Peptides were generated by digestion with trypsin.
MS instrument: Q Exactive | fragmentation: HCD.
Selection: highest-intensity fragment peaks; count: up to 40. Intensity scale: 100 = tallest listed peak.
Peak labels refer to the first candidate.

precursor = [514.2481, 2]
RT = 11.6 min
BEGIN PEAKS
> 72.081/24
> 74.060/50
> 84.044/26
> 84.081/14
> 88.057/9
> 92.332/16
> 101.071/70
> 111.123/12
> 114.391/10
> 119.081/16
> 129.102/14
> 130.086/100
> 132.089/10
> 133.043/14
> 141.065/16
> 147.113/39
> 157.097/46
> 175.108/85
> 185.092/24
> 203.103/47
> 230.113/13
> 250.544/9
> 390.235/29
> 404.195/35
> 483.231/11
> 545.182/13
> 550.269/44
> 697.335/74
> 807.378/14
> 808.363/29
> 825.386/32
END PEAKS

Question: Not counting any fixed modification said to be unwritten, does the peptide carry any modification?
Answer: Yes, it is modified: carbamidomethylation on C5.

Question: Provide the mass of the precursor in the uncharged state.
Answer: Mass (neutral) 1026.482 Da, computed as (m/z − 1.00728) × 2.

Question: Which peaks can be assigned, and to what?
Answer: 147.113 [y_1], 390.235 [y_4], 550.269 [y_5], 697.335 [y_6], 825.386 [y_7], 203.103 [b_2], 129.102 [y_1-H2O], 130.086 [y_1-NH3], 807.378 [y_7-H2O], 808.363 [y_7-NH3], 404.195 [y_7-H2O^2+], 185.092 [b_2-H2O], 74.060 [a_1], 175.108 [a_2], 157.097 [int GV], 230.113 [int TQ], 72.081 [imm. V], 84.044 [imm. Q-NH3], 84.081 [imm. K-NH3], 101.071 [imm. Q], 133.043 [imm. C(cam)]

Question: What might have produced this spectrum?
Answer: TTQFC[Carbamidomethyl]SGVK - very high, 99%

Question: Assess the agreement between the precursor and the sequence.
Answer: The error is +1.2 ppm relative to the theoretical m/z of 514.2475.